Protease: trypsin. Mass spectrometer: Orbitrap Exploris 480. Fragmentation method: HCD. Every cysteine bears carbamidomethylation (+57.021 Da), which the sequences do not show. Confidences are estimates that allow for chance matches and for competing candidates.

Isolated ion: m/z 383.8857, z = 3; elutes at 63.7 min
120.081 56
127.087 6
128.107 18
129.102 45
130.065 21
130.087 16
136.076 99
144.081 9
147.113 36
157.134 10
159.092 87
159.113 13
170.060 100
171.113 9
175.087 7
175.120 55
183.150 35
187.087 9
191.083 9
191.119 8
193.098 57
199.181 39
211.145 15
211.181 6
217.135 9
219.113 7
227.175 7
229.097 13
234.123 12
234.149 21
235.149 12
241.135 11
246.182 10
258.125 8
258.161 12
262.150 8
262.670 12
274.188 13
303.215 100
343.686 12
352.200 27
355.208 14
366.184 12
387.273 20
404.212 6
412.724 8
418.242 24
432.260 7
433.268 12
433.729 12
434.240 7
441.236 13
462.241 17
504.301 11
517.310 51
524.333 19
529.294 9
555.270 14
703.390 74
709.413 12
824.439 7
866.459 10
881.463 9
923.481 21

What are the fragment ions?
ion	m/z
Imm-Y	136.08
Imm-W	159.09
int. LG	171.11
y1	175.12
a2	199.18
b2	227.18
y2	303.22
y5-NH3 2+	343.69
y5 2+	352.20
y3	418.24
y6 2+	433.73
y7 2+	462.24
y4	517.31
y5	703.39
y6	866.46
y7	923.48

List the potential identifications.
ILGYWVDKR (0.99)

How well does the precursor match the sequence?
The deviation from the calculated m/z of 383.8854 is +0.9 ppm.

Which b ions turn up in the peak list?
b2.

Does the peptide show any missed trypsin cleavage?
1; cleavage was missed after K8.

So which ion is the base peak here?
m/z 303.215 is y2: the last 2 residues (KR), charge 1+.